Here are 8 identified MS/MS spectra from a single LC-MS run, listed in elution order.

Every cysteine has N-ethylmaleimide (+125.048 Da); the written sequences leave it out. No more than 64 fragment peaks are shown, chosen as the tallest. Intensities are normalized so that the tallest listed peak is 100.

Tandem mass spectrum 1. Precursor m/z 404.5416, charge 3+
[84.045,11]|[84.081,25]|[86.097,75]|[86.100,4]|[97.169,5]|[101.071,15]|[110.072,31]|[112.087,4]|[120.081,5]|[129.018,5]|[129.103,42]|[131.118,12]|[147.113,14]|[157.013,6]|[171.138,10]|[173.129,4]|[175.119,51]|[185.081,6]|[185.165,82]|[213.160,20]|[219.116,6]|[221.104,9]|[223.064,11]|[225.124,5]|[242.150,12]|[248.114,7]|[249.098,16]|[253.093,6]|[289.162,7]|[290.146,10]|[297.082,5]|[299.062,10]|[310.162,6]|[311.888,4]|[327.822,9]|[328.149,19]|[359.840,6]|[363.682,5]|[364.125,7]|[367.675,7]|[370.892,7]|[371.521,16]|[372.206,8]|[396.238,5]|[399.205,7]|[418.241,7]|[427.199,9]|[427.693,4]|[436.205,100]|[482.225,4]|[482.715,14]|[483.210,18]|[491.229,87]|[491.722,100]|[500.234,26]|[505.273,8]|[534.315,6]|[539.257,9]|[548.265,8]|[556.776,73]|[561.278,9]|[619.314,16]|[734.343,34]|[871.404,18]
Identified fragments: y1 = 175.119 | y2 = 290.146 | y3 = 418.241 | y4 = 505.273 | y5 = 619.314 | y5 2+ = 310.162 | y6 = 734.343 | y6 2+ = 367.675 | y7 = 871.404 | y7 2+ = 436.205 | y8 2+ = 500.234 | y9 2+ = 556.776 | y9 3+ = 371.521 | b2 = 213.160 | y7-H2O 2+ = 427.199 | y7-NH3 2+ = 427.693 | y8-H2O 2+ = 491.229 | y8-NH3 2+ = 491.722 | y9-NH3 2+ = 548.265 | a2 = 185.165 | internal LQ = 242.150 | internal HD = 253.093 | imm Q-NH3 = 84.045 | imm K-NH3 = 84.081 | imm L/I = 86.097 | imm Q = 101.071 | imm H = 110.072 | imm R-NH3 = 112.087
Suggested sequence: VLQHDNSKDR, probability 99%
Theoretical neutral mass: 1210.6054 Da
Mass error: -2.0 ppm

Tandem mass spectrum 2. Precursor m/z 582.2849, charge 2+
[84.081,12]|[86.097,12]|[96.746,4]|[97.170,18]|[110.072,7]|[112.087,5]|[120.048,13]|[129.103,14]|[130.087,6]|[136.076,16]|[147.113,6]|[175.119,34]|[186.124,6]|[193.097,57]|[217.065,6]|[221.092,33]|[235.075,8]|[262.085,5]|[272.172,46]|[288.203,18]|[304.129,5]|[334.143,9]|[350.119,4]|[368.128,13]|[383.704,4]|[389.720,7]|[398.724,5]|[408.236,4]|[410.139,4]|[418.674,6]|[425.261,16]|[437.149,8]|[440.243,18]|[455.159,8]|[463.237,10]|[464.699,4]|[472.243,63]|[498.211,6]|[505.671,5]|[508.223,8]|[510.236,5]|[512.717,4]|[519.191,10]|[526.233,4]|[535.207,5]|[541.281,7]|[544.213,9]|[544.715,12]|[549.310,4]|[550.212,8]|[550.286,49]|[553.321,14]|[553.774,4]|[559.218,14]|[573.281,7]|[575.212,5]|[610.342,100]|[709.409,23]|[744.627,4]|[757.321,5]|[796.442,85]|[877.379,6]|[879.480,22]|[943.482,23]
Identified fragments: y1 = 175.119 | y2 = 288.203 | y3 = 425.261 | y4 = 553.321 | y5 = 610.342 | y6 = 709.409 | y7 = 796.442 | y7 2+ = 398.724 | y8 = 943.482 | y8 2+ = 472.243 | y9 2+ = 553.774 | b2 = 221.092 | b3 = 368.128 | b4 = 455.159 | y3-NH3 = 408.236 | y7-H2O 2+ = 389.720 | y8-CH4SO = 879.480 | y8-CH4SO 2+ = 440.243 | y8-H2O 2+ = 463.237 | b3-CH4SO = 304.129 | b3-H2O = 350.119 | b4-H2O = 437.149 | a2 = 193.097 | parent-CH4SO 2+ = 550.286 | parent-H2O 2+ = 573.281 | internal M[Oxidation]S-H2O = 217.065 | internal M[Oxidation]S = 235.075 | internal M[Oxidation]SV = 334.143 | imm L/I = 86.097 | imm H = 110.072 | imm R-NH3 = 112.087 | imm Y = 136.076
Suggested sequence: GYM[Oxidation]SVGQHIR, probability 99%
Theoretical neutral mass: 1162.5553 Da
Mass error: -0.1 ppm

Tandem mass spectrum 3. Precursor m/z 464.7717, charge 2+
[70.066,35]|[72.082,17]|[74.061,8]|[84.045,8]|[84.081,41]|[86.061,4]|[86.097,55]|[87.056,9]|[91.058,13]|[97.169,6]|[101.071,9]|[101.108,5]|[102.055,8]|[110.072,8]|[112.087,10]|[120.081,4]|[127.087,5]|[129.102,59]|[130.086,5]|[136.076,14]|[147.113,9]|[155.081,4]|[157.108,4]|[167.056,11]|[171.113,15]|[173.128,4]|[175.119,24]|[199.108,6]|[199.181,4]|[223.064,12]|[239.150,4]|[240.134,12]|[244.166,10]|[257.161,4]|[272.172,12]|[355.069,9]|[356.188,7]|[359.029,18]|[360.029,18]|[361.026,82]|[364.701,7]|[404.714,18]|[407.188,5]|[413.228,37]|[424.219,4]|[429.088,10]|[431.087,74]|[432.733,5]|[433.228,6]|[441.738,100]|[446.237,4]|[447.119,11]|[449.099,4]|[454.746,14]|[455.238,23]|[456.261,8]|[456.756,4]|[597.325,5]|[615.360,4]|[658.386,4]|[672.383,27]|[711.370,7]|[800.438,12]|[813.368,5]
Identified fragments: y1 = 175.119 | y5 = 615.360 | y6 = 672.383 | y7 = 800.438 | b2 = 257.161 | y1-H2O = 157.108 | b2-H2O = 239.150 | b2-NH3 = 240.134 | a1 = 101.108 | parent-NH3 2+ = 456.261 | imm P = 70.066 | imm V = 72.082 | imm Q-NH3 = 84.045 | imm K-NH3 = 84.081 | imm Q = 101.071 | imm R-NH3 = 112.087 | imm F = 120.081
Suggested sequence: KQGPPVFR, probability 98%
Theoretical neutral mass: 927.5290 Da
Mass error: -0.2 ppm

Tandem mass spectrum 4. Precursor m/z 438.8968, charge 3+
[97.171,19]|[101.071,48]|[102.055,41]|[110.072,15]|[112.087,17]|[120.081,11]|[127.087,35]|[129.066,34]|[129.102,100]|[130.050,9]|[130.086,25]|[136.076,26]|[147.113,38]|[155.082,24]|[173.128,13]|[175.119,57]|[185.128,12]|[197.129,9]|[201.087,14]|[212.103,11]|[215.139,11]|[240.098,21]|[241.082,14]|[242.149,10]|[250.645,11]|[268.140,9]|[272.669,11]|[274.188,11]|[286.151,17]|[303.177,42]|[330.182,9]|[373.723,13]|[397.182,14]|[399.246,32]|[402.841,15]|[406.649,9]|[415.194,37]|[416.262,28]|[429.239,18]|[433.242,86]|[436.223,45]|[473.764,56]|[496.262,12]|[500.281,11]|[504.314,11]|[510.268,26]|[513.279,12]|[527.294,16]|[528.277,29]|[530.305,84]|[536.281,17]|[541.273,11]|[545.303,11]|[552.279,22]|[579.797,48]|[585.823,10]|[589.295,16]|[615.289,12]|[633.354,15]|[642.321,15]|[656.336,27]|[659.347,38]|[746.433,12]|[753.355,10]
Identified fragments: y1 = 175.119 | y2 = 303.177 | y3 = 416.262 | y4 = 530.305 | y5 = 659.347 | b2 = 286.151 | b3 = 415.194 | b4 = 528.277 | b5 = 656.336 | y4-NH3 = 513.279 | y5-NH3 = 642.321 | b2-H2O = 268.140 | b3-H2O = 397.182 | b4-H2O = 510.268 | a1 = 102.055 | a4 = 500.281 | internal RELQ = 527.294 | imm Q = 101.071 | imm R-NH3 = 112.087
Suggested sequence: ERELQENLQR, probability 99%
Theoretical neutral mass: 1313.6688 Da
Mass error: -0.2 ppm

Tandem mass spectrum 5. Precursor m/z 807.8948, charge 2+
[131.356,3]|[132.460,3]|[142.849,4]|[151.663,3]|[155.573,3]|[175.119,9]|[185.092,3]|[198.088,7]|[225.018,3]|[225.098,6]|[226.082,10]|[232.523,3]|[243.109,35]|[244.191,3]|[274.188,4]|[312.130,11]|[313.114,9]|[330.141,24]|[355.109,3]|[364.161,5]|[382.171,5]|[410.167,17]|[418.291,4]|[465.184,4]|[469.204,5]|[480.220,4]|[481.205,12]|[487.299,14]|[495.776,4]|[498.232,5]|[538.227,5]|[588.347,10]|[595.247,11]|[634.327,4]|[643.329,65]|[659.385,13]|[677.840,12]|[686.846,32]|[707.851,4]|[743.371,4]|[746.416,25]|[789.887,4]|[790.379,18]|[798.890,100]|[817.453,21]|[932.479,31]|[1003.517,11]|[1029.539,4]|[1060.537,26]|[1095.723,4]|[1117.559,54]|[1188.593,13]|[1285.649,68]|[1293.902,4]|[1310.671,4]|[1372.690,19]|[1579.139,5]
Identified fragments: y1 = 175.119 | y2 = 274.188 | y5 = 487.299 | y6 = 588.347 | y7 = 659.385 | y8 = 746.416 | y9 = 817.453 | y10 = 932.479 | y11 = 1003.517 | y12 = 1060.537 | y13 = 1117.559 | y14 = 1188.593 | y15 = 1285.649 | y15 2+ = 643.329 | y16 = 1372.690 | y16 2+ = 686.846 | b2 = 243.109 | b3 = 330.141 | b5 = 498.232 | y15-H2O 2+ = 634.327 | y16-H2O 2+ = 677.840 | b2-H2O = 225.098 | b2-NH3 = 226.082 | b3-H2O = 312.130 | b3-NH3 = 313.114 | b4-NH3 = 410.167 | b5-H2O = 480.220 | b5-NH3 = 481.205 | b6-NH3 = 538.227 | b7-NH3 = 595.247 | parent-H2O 2+ = 798.890 | internal SP = 185.092 | internal PAGGAD = 469.204
Suggested sequence: QNSPAGGADASATGGVVR, probability 99%
Theoretical neutral mass: 1613.7758 Da
Mass error: -0.4 ppm

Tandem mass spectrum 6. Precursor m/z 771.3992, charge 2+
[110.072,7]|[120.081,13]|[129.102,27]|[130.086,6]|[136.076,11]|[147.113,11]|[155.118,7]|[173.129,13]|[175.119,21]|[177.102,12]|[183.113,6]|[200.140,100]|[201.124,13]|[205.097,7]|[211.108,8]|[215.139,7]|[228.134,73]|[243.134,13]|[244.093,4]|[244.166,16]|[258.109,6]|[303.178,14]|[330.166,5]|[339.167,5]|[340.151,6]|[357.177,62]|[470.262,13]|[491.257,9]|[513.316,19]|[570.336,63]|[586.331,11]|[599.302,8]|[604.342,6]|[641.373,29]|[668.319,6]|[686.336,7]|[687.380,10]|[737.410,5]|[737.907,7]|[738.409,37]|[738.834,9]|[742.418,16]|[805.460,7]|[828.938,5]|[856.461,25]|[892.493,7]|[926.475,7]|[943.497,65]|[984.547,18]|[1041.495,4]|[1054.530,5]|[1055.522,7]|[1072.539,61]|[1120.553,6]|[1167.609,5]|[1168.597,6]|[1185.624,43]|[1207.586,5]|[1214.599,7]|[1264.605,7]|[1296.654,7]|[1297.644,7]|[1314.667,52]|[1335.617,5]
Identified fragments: y1 = 175.119 | y2 = 303.178 | y4 = 513.316 | y5 = 570.336 | y6 = 641.373 | y7 = 742.418 | y8 = 856.461 | y9 = 943.497 | y10 = 1072.539 | y11 = 1185.624 | y12 = 1314.667 | b2 = 228.134 | b3 = 357.177 | b4 = 470.262 | b5 = 599.302 | b6 = 686.336 | y9-NH3 = 926.475 | y10-H2O = 1054.530 | y10-NH3 = 1055.522 | y11-H2O = 1167.609 | y11-NH3 = 1168.597 | y12-H2O = 1296.654 | y12-NH3 = 1297.644 | b2-NH3 = 211.108 | b3-H2O = 339.167 | b3-NH3 = 340.151 | b6-H2O = 668.319 | a2 = 200.140 | internal IE-CO = 215.139 | internal IE = 243.134
Suggested sequence: NIELESNTAGPIQR, probability 99%
Theoretical neutral mass: 1540.7845 Da
Mass error: -0.4 ppm
Probably mixed in: SIEDDPSITPGSVAR (2+), giving b2 = 201.124 | b3 = 330.166 | y6 = 586.331 | y7 = 687.380 | y10 = 984.547 | y12 = 1214.599

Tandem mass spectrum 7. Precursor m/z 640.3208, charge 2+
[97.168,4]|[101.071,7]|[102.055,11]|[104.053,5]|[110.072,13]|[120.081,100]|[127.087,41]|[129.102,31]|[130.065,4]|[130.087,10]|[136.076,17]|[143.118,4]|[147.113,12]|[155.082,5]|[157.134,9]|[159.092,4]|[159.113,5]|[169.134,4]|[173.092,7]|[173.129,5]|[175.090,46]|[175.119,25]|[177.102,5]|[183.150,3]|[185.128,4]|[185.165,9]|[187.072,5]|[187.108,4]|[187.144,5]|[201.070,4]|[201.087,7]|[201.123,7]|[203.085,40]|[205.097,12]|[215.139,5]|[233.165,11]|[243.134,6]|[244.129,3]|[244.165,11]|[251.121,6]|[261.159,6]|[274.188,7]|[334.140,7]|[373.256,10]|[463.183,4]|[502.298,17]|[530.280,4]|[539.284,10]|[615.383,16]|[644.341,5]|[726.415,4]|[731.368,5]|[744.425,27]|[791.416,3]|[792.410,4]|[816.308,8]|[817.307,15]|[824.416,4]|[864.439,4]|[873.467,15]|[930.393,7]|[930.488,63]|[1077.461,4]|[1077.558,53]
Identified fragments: y1 = 175.119 | y2 = 274.188 | y3 = 373.256 | y4 = 502.298 | y5 = 615.383 | y6 = 744.425 | y7 = 873.467 | y8 = 930.488 | y9 = 1077.558 | y9 2+ = 539.284 | b2 = 203.085 | y6-H2O = 726.415 | y9-H2O 2+ = 530.280 | a2 = 175.090 | internal FG-CO = 177.102 | internal GE = 187.072 | internal FG = 205.097 | internal EL-CO = 215.139 | internal EL = 243.134 | internal FGE = 334.140 | internal FGEE = 463.183 | imm E = 102.055 | imm M = 104.053 | imm F = 120.081
Suggested sequence: AMFGEELEVVR, probability 99%
Theoretical neutral mass: 1278.6278 Da
Mass error: -0.6 ppm

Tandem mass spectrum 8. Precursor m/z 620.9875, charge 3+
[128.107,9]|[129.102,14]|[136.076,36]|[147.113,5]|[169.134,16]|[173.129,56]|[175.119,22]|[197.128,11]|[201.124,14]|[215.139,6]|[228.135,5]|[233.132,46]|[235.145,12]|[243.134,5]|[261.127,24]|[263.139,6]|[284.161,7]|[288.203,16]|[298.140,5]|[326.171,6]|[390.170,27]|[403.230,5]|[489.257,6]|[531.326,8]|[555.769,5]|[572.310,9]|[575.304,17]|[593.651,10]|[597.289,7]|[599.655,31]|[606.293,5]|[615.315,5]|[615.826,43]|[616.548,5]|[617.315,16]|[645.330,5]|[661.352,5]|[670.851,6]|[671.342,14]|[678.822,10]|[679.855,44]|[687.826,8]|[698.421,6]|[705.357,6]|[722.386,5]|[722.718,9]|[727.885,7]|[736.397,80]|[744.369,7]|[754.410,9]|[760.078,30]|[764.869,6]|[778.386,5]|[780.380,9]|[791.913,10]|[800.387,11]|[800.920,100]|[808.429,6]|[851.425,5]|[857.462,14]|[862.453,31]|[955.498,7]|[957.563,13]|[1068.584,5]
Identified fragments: y1 = 175.119 | y2 = 288.203 | y9 2+ = 572.310 | y10 2+ = 615.826 | y11 2+ = 679.855 | y12 2+ = 736.397 | y13 2+ = 800.920 | y14 2+ = 857.462 | b2 = 261.127 | b3 = 390.170 | y11-H2O 2+ = 670.851 | y11-NH3 2+ = 671.342 | y12-NH3 2+ = 727.885 | y13-H2O 2+ = 791.913 | b2-CH4SO = 197.128 | b3-CH4SO = 326.171 | a2 = 233.132 | parent-CH4SO 3+ = 599.655 | parent-NH3 3+ = 615.315 | internal LE-CO = 215.139 | internal LE = 243.134
Suggested sequence: M[Oxidation]LELQSAQEELRELR, probability 99%
Theoretical neutral mass: 1859.9411 Da
Mass error: -0.2 ppm

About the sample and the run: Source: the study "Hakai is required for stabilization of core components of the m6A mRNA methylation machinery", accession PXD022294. Source species: Drosophila melanogaster. The sample: strain: S2R+; material: cells; genotype: control knockdown (lacZ dsRNA). Protease: trypsin. Fragmentation: HCD; instrument: Q Exactive Plus.